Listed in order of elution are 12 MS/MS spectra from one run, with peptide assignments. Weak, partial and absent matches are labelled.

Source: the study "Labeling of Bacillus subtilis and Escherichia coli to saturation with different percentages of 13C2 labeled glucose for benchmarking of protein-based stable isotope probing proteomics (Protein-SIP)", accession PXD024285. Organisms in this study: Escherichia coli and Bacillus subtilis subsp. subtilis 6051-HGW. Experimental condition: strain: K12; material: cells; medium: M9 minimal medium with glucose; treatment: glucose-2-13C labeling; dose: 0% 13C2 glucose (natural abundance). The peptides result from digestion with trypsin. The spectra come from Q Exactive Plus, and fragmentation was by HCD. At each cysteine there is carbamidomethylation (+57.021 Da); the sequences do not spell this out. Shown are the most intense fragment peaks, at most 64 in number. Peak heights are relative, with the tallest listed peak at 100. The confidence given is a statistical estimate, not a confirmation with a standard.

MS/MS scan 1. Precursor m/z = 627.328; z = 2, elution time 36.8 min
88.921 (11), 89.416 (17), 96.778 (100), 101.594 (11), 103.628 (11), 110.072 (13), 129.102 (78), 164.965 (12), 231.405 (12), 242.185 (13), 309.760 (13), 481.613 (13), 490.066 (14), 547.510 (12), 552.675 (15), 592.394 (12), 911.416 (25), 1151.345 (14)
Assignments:
m/z 911.416: y8
m/z 242.185: b2
m/z 129.102: y1-H2O
m/z 110.072: Imm-H
Likeliest peptide: KLTPETDANHK (about even, 60%) / other (about even, 40%)

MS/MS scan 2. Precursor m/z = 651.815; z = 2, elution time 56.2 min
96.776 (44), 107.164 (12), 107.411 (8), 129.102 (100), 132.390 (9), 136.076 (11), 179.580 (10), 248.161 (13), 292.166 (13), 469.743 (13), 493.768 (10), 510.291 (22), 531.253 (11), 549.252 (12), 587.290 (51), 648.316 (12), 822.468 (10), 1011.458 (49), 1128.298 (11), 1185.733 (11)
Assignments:
m/z 1011.458: y8
m/z 292.166: b2
m/z 129.102: y1-H2O
m/z 136.076: Imm-Y
Likeliest peptide: KYEEYINSEK (about even, 60%) / other (about even, 40%)

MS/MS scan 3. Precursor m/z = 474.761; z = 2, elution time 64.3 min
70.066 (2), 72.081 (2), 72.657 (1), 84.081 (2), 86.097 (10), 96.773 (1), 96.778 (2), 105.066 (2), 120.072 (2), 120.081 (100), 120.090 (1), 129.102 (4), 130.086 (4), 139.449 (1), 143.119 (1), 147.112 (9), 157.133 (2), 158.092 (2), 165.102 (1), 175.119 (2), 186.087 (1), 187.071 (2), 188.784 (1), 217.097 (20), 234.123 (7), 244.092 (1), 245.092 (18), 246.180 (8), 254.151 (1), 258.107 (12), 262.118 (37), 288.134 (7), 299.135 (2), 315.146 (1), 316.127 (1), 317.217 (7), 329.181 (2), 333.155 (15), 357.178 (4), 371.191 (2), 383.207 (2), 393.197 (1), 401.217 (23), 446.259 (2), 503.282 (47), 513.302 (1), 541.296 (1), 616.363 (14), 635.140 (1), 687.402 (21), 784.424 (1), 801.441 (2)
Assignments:
m/z 147.112: y1
m/z 246.180: y2
m/z 317.217: y3
m/z 446.259: y4
m/z 503.282: y5
m/z 616.363: y6
m/z 687.402: y7
m/z 801.441: y8
m/z 262.118: b2
m/z 333.155: b3
m/z 129.102: y1-H2O
m/z 130.086: y1-NH3
m/z 784.424: y8-NH3
m/z 245.092: b2-NH3
m/z 315.146: b3-H2O
m/z 316.127: b3-NH3
m/z 234.123: a2
m/z 158.092: internal NA-CO
m/z 186.087: internal NA
m/z 187.071: internal GE
m/z 258.107: internal GEA
m/z 357.178: internal GEAV
m/z 371.191: internal AIGE
m/z 72.081: Imm-V
m/z 84.081: Imm-K-NH3
m/z 86.097: Imm-L/I
m/z 120.081: Imm-F
Likeliest peptide: FNAIGEAVK (almost certain, 99%)

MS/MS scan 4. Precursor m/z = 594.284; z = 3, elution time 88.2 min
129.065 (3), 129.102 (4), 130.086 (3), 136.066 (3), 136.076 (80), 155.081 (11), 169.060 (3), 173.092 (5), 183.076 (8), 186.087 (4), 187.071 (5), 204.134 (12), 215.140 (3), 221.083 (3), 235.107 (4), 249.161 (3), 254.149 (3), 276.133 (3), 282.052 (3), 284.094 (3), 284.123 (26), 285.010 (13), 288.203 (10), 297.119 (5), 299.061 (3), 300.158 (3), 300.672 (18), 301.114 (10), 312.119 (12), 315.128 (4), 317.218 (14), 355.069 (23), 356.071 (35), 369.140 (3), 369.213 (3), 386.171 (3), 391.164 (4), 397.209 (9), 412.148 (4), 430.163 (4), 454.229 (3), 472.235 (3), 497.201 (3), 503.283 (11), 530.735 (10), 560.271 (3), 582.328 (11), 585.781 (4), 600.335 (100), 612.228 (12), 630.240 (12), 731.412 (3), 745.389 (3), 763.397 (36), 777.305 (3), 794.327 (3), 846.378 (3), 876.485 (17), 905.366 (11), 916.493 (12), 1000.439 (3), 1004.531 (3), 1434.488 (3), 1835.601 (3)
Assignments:
m/z 204.134: y2
m/z 317.218: y3
m/z 503.283: y5
m/z 600.335: y6
m/z 300.672: y6²⁺
m/z 763.397: y7
m/z 876.485: y8
m/z 1004.531: y9
m/z 630.240: b6
m/z 777.305: b7
m/z 905.366: b8
m/z 129.102: y1-H2O
m/z 130.086: y1-NH3
m/z 582.328: y6-H2O
m/z 745.389: y7-H2O
m/z 183.076: b2-H2O
m/z 312.119: b3-H2O
m/z 369.140: b4-H2O
m/z 497.201: b5-H2O
m/z 612.228: b6-H2O
m/z 1000.439: b9-H2O
m/z 173.092: a2
m/z 155.081: internal PG
m/z 169.060: internal EG-H2O
m/z 186.087: internal GQ
m/z 187.071: internal EG
m/z 276.133: internal FQ
m/z 284.123: internal PGE
m/z 297.119: internal EGQ-H2O
m/z 300.158: internal GEL
m/z 301.114: internal GQD
m/z 315.128: internal EGQ
m/z 391.164: internal QDF
m/z 397.209: internal PGEL
m/z 454.229: internal PGELG
m/z 136.076: Imm-Y
Likeliest peptide: EAEGQDFQLYPGELGK (almost certain, 99%)

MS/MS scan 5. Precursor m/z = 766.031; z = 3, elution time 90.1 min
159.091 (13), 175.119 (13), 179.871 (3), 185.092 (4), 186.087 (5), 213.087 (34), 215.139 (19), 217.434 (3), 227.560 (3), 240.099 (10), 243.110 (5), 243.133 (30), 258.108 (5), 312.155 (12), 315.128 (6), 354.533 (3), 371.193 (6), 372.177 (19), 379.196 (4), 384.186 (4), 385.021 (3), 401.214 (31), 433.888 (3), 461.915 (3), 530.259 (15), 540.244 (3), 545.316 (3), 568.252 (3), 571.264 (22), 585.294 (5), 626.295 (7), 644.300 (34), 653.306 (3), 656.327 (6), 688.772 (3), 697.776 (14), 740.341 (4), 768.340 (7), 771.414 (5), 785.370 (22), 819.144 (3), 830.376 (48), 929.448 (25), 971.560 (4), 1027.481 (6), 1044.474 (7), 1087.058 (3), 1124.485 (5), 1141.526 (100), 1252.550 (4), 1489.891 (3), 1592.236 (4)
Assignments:
m/z 175.119: y1
m/z 401.214: y3
m/z 530.259: y4
m/z 644.300: y5
m/z 830.376: y6
m/z 929.448: y7
m/z 1044.474: y8
m/z 1141.526: y9
m/z 571.264: y9²⁺
m/z 243.133: b2
m/z 372.177: b3
m/z 585.294: b5
m/z 656.327: b6
m/z 785.370: b7
m/z 1027.481: b9
m/z 384.186: y3-NH3
m/z 626.295: y5-H2O
m/z 1124.485: y9-NH3
m/z 1252.550: y10-NH3
m/z 568.252: b5-NH3
m/z 768.340: b7-NH3
m/z 215.139: a2
m/z 185.092: internal PD-CO
m/z 186.087: internal NA
m/z 213.087: internal PD
m/z 240.099: internal EQ-H2O
m/z 258.108: internal EQ
m/z 312.155: internal PDV
m/z 315.128: internal NAE
m/z 371.193: internal LEQ
m/z 159.091: Imm-W
Likeliest peptide: LEEVNAELEQPDVWNEPER (almost certain, 99%)

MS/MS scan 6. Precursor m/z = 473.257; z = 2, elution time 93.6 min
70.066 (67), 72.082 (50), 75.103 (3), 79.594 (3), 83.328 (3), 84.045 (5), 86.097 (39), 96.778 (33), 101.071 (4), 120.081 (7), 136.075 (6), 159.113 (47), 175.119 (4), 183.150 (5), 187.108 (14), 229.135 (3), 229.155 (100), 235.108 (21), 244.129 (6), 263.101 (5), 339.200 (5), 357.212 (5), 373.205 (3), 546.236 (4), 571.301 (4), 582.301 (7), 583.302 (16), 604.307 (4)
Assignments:
m/z 229.155: y2
m/z 187.108: b2
m/z 244.129: b3
m/z 357.212: b4
m/z 339.200: b4-H2O
m/z 571.301: b6-H2O
m/z 159.113: a2
m/z 70.066: Imm-P
m/z 72.082: Imm-V
m/z 84.045: Imm-Q-NH3
m/z 86.097: Imm-L/I
m/z 101.071: Imm-Q
Likeliest peptide: SVGLMTQPI (almost certain, 99%)

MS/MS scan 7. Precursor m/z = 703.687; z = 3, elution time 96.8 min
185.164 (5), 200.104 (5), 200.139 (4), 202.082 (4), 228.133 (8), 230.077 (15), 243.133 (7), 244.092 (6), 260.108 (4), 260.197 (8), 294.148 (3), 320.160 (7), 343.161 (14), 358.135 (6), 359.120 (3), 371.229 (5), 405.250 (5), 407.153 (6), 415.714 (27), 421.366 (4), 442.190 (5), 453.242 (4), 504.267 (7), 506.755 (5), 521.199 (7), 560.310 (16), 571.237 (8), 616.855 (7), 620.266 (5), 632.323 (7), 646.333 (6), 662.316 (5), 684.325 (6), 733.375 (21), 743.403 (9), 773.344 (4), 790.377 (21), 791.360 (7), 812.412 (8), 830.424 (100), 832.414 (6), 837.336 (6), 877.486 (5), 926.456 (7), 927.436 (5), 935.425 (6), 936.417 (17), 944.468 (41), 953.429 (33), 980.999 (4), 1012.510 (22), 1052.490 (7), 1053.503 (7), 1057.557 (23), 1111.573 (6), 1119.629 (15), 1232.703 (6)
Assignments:
m/z 260.197: y2
m/z 504.267: y4
m/z 632.323: y5
m/z 733.375: y6
m/z 830.424: y7
m/z 415.714: y7²⁺
m/z 944.468: y8
m/z 1057.557: y9
m/z 320.160: b3
m/z 662.316: b6
m/z 790.377: b7
m/z 953.429: b8
m/z 1052.490: b9
m/z 371.229: y3-H2O
m/z 812.412: y7-H2O
m/z 926.456: y8-H2O
m/z 927.436: y8-NH3
m/z 773.344: b7-NH3
m/z 935.425: b8-H2O
m/z 936.417: b8-NH3
m/z 200.139: internal IN-CO
m/z 202.082: internal ND-CO
m/z 228.133: internal IN
m/z 230.077: internal ND
m/z 243.133: internal EL
m/z 244.092: internal DQ
m/z 343.161: internal IND
m/z 358.135: internal NDQ
m/z 407.153: internal DQY
m/z 442.190: internal PTQD
m/z 521.199: internal NDQY
m/z 571.237: internal PTQDE
Likeliest peptide: VGYINDQYVLNPTQDELK (almost certain, 99%)

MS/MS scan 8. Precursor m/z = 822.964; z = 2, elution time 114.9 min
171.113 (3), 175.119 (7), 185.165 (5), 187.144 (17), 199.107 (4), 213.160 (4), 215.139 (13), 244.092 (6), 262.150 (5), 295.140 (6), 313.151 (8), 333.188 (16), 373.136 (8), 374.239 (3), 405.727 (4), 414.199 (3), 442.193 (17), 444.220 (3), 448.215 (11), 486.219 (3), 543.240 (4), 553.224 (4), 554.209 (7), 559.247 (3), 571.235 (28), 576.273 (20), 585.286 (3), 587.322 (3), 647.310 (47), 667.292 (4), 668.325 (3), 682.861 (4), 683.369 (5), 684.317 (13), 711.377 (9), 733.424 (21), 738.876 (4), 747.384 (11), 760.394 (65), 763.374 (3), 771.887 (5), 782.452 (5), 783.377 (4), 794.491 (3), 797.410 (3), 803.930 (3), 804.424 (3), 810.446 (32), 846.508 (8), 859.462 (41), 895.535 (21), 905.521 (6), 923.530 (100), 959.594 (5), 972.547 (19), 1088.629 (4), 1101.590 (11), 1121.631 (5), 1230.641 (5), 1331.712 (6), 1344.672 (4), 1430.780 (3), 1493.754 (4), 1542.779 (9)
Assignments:
m/z 374.239: y3
m/z 733.424: y6
m/z 846.508: y7
m/z 959.594: y8
m/z 1088.629: y9
m/z 1331.712: y11
m/z 1430.780: y12
m/z 215.139: b2
m/z 668.325: b6-H2O
m/z 187.144: a2
Likeliest peptide: TIVDQELLPYVQVK (highly likely, 90%)
Likely interfering peptide: EGTRPAVVIPTNEELVIAQDASR, charge 3, m/z 822.44; its peaks: y1 175.119, y2 262.150, y3 333.188, b4 444.220, y4 448.215, y5 576.273, y6 647.310, b7 711.377, y7 760.394, b8 810.446, y8 859.462, b9 923.530, y9 972.547, y10 1101.590, b11 1121.631, y12 1344.672, b14 1493.754, y14 1542.779

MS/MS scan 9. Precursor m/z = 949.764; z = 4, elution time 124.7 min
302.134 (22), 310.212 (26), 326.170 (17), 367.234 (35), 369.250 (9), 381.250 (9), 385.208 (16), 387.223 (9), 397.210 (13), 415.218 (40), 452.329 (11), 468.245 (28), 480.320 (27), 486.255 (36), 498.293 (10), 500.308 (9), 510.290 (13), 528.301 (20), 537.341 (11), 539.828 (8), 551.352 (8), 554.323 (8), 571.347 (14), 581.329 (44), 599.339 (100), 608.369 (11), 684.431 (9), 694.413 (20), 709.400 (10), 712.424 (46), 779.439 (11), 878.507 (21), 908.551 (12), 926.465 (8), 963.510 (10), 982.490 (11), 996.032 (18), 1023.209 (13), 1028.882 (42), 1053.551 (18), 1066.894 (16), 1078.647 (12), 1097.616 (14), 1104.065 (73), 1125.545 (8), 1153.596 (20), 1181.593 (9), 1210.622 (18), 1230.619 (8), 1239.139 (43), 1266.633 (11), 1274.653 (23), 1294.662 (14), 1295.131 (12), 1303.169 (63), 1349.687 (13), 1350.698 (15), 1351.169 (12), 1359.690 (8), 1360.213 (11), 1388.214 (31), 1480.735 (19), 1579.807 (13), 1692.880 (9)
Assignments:
m/z 709.400: y7
m/z 1097.616: y11
m/z 1349.687: y13
m/z 1480.735: y14
m/z 1579.807: y15
m/z 1692.880: y16
m/z 996.032: y19²⁺
m/z 1053.551: y20²⁺
m/z 1104.065: y21²⁺
m/z 1153.596: y22²⁺
m/z 1210.622: y23²⁺
m/z 1239.139: y24²⁺
m/z 1274.653: y25²⁺
m/z 1303.169: y26²⁺
m/z 1359.690: y27²⁺
m/z 1388.214: y28²⁺
m/z 963.510: y29³⁺
m/z 1028.882: y31³⁺
m/z 415.218: b4
m/z 528.301: b5
m/z 599.339: b6
m/z 712.424: b7
m/z 908.551: b9
m/z 1078.647: b11
m/z 1230.619: y24-NH3²⁺
m/z 1294.662: y26-NH3²⁺
m/z 1350.698: y27-H2O²⁺
m/z 326.170: b3-H2O
m/z 397.210: b4-H2O
m/z 510.290: b5-H2O
m/z 581.329: b6-H2O
m/z 694.413: b7-H2O
m/z 387.223: a4
m/z 500.308: a5
m/z 571.347: a6
m/z 684.431: a7
m/z 302.134: internal TEA
m/z 310.212: internal IPV
m/z 367.234: internal PVIG
m/z 369.250: internal ALAI
m/z 381.250: internal AIPV
m/z 385.208: internal EALA
m/z 480.320: internal PVIGI
m/z 537.341: internal PVIGIG
Likeliest peptide: ITEALAIPVIGIGAGNVTDGQILVMHDAFGITGGHIPK (almost certain, 99%)

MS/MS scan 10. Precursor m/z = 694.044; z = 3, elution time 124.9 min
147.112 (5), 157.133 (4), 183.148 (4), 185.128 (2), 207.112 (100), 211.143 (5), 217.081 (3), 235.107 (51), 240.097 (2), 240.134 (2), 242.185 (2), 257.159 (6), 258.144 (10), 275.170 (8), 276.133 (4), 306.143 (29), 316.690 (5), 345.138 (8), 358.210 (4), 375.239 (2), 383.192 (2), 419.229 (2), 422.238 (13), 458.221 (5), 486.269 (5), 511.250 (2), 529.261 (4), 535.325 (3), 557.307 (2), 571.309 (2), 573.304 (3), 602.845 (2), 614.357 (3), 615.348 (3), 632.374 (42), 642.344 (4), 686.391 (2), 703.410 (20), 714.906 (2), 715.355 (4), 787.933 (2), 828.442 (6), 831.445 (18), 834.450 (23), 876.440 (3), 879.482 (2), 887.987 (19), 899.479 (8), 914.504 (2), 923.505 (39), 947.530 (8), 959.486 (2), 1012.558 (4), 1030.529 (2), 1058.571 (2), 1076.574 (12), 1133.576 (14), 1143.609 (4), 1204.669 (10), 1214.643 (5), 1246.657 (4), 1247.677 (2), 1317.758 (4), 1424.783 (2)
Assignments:
m/z 147.112: y1
m/z 275.170: y2
m/z 422.238: y3
m/z 535.325: y4
m/z 632.374: y5
m/z 316.690: y5²⁺
m/z 703.410: y6
m/z 834.450: y7
m/z 947.530: y8
m/z 1076.574: y9
m/z 1204.669: y10
m/z 602.845: y10²⁺
m/z 1317.758: y11
m/z 787.933: y13²⁺
m/z 831.445: y14²⁺
m/z 887.987: y15²⁺
m/z 923.505: y16²⁺
m/z 235.107: b2
m/z 306.143: b3
m/z 419.229: b4
m/z 876.440: b8
m/z 1133.576: b10
m/z 1246.657: b11
m/z 257.159: y2-H2O
m/z 258.144: y2-NH3
m/z 615.348: y5-NH3
m/z 1058.571: y9-H2O
m/z 879.482: y15-NH3²⁺
m/z 914.504: y16-H2O²⁺
m/z 207.112: a2
m/z 157.133: internal AL-CO
m/z 183.148: internal PL-CO
m/z 185.128: internal AL
m/z 211.143: internal PL
m/z 217.081: internal SE
m/z 242.185: internal LK
m/z 276.133: internal FQ
m/z 345.138: internal SEQ
m/z 358.210: internal PLF
m/z 458.221: internal LSEQ
m/z 486.269: internal PLFQ
Likeliest peptide: AYALSEQLKEIMAPLFQK (almost certain, 99%)

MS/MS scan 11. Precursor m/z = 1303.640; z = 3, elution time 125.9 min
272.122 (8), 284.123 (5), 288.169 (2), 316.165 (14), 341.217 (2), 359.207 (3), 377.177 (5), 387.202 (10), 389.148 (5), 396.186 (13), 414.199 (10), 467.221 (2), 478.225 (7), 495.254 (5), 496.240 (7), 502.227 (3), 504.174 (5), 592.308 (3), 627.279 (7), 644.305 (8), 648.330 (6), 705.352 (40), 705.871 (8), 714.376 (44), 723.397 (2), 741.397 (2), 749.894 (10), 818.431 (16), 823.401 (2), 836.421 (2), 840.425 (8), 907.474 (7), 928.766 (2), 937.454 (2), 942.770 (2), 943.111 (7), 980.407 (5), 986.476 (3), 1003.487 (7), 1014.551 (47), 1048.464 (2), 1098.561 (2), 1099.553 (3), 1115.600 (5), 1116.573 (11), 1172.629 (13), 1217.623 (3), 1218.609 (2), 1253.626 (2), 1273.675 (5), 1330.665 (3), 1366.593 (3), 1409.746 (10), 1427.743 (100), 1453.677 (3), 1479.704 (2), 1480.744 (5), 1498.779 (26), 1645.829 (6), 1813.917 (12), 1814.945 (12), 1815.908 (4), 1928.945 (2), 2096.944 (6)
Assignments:
m/z 377.177: y3
m/z 478.225: y4
m/z 648.330: y6
m/z 705.352: y7
m/z 818.431: y8
m/z 1014.551: y10
m/z 1115.600: y11
m/z 1172.629: y12
m/z 1273.675: y13
m/z 1427.743: y15
m/z 714.376: y15²⁺
m/z 1498.779: y16
m/z 749.894: y16²⁺
m/z 1645.829: y17
m/z 1813.917: y19
m/z 907.474: y19²⁺
m/z 1928.945: y20
m/z 341.217: b3
m/z 644.305: b6
m/z 840.425: b8
m/z 1003.487: b9
m/z 1116.573: b10
m/z 1217.623: b11
m/z 1479.704: b13
m/z 1409.746: y15-H2O
m/z 705.871: y15-NH3²⁺
m/z 495.254: b5-H2O
m/z 496.240: b5-NH3
m/z 627.279: b6-NH3
m/z 823.401: b8-NH3
m/z 1098.561: b10-H2O
m/z 1099.553: b10-NH3
m/z 272.122: internal VGD
m/z 284.123: internal DPA
m/z 316.165: internal PAF
m/z 387.202: internal PAFA
m/z 389.148: internal IDC
m/z 414.199: internal PGTGT
m/z 502.227: internal IDCL
m/z 504.174: internal DIDC
Likeliest peptide: QIVGDMPVYLTFDIDCLDPAFAPGTGTPVIGGLTSDR (almost certain, 99%)

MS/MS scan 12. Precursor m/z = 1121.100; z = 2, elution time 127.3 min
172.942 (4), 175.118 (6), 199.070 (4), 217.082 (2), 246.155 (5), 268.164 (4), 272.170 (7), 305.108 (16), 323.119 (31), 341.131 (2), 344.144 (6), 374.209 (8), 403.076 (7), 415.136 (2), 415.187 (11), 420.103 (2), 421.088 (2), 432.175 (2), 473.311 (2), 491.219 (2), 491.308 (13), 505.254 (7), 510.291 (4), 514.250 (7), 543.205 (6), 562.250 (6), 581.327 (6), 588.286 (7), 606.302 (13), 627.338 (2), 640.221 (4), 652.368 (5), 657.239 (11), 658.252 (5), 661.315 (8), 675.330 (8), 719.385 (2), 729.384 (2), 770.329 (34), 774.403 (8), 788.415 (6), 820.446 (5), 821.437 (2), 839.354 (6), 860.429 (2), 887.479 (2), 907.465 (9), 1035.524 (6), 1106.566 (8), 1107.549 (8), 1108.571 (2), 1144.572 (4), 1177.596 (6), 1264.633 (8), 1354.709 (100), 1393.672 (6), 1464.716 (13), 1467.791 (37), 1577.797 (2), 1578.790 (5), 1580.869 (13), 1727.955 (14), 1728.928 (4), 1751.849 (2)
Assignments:
m/z 175.118: y1
m/z 272.170: y2
m/z 729.384: y6
m/z 860.429: y7
m/z 1144.572: y10
m/z 1354.709: y12
m/z 1467.791: y13
m/z 1580.869: y14
m/z 1727.955: y15
m/z 415.187: b4
m/z 514.250: b5
m/z 661.315: b6
m/z 774.403: b7
m/z 887.479: b8
m/z 199.070: internal ES-H2O
m/z 217.082: internal ES
m/z 344.144: internal DEV
m/z 473.311: internal VFIL
Likeliest peptide: VADEVFILPLNAVMESLQPR (almost certain, 99%)